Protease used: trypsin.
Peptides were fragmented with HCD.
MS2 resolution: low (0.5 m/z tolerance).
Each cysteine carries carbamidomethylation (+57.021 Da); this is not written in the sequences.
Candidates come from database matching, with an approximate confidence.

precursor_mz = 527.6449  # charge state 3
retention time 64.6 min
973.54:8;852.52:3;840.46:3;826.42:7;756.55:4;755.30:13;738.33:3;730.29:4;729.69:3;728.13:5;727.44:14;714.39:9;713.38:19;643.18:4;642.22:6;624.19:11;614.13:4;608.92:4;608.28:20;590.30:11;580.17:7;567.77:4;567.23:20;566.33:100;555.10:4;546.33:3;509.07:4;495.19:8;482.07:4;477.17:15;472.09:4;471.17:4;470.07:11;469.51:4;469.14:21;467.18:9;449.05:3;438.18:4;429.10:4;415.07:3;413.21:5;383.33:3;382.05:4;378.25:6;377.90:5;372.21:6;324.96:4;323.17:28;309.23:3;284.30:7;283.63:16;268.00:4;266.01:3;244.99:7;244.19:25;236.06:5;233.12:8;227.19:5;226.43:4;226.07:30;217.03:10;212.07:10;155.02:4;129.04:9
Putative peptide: LPGGPSVFIFPPKPK [99%]
Chemical formula: C79H121N17O17 | Theoretical neutral mass: 1579.9126 Da | Mass error: +0.1 ppm | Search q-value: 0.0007 | Peptide ends: one end was not made by the enzyme | Residues whose order the peaks leave open: L1-V7, P14-K15
Peak identities: 129.04 is y(1)-H2O, 226.07 is y(2)-H2O, 244.19 is y(2), 283.63 is y(5)++, 372.21 is y(3), 378.25 is b(8)++, 469.14 is y(4), 566.33 is y(5), 567.23 is y(5) isotope, 590.30 is b(7)-H2O, 608.28 is b(7), 713.38 is y(6), 714.39 is y(6) isotope, 755.30 is b(8), 826.42 is y(7), 973.54 is y(8)